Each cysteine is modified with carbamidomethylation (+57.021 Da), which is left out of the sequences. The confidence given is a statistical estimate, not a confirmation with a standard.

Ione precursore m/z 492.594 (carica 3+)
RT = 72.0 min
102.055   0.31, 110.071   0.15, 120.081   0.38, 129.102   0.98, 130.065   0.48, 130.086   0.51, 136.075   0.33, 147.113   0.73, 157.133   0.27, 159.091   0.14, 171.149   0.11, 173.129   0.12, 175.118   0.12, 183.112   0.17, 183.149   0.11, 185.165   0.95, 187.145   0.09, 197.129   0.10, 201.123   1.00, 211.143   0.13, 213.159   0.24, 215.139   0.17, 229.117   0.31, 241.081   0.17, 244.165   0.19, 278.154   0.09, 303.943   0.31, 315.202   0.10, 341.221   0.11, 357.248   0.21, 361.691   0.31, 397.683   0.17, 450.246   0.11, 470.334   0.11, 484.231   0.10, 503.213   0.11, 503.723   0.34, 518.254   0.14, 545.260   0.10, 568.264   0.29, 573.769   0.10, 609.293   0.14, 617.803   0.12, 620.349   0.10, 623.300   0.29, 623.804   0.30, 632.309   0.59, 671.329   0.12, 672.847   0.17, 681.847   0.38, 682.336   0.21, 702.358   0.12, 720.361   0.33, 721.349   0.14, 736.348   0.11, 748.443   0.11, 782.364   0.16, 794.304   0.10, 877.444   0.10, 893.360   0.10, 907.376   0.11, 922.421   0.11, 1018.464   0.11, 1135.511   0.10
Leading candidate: LVVEISDPDLPLK, carrying a calcium ion in place of two protons (+37.947 Da) at an undetermined site (probable, 90%)
Source protein: Myosin-binding protein C, fast-type (Mybpc2, Q5XKE0) | Location: 271-283
Assignments:
129.102  y1-H2O
185.165  a2
147.113  y1
632.309  y11²⁺
130.086  y1-NH3
681.847  y12²⁺
720.361  y6
102.055  immonium E
623.804  y11-NH3²⁺
623.300  y5
213.159  b2
357.248  y3
672.847  y12-H2O²⁺
518.254  y9²⁺
702.358  y6-H2O
470.334  y4
1018.464  y9-NH3
922.421  y8
573.769  y10-H2O²⁺

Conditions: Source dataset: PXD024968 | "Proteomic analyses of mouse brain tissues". Species of origin: Mus musculus. Protein digestion was performed with trypsin. Measured on Q Exactive HF (HCD).